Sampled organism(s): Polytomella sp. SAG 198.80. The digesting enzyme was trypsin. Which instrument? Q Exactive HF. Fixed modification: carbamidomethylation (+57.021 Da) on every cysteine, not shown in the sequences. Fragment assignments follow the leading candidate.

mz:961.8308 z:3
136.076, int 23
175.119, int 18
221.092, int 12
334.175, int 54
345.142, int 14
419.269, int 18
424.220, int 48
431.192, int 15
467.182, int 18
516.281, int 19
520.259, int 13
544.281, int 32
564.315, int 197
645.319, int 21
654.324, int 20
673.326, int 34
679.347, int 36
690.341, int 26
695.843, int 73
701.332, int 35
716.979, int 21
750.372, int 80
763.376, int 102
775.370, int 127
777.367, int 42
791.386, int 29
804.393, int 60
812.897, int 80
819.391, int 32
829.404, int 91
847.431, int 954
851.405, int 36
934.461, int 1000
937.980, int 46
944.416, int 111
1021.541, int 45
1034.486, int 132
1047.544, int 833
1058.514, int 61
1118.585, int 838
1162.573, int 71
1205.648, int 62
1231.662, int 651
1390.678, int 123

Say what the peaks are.
  175.12 y1 +R
  564.32 y4 +FLE
  679.35 y5 +D
  750.37 y6 +A
  847.43 y7 +P
  424.22 y7++
  934.46 y8 +S
  1047.54 y9 +L
  1118.59 y10 +A
  1231.66 y11 +L
  221.09 b2 +YG
  334.18 b3 +L
  690.34 b6 +LNE
  791.39 b7 +T
  1034.49 b9 +QD
  1162.57 b10 +K
  1390.68 b12 +LD
  695.84 b12++
  777.37 b13++ +Y
  544.28 b5-NH3
  673.33 b6-NH3
  345.14 int. NET
  431.19 int. PADF
  136.08 immonium Y

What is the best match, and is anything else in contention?
YGLLNETQDKLDYVLALSPADFLER (prob. 99%)

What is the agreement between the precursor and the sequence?
Calc. m/z 961.8307, error +0.1 ppm.

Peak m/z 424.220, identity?
The peak at m/z 424.220 is assigned to y7++, which represents the last 7 residues (PADFLER), charge 2+.

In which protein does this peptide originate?
40S ribosomal protein S9 (PPAR00522_LOCUS22272, A0A7S0YU52, Polytomella parva), residues 85 to 109 (shared; other genes: 1).

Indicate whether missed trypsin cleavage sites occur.
Cleavage was missed after K10, for a total of 1.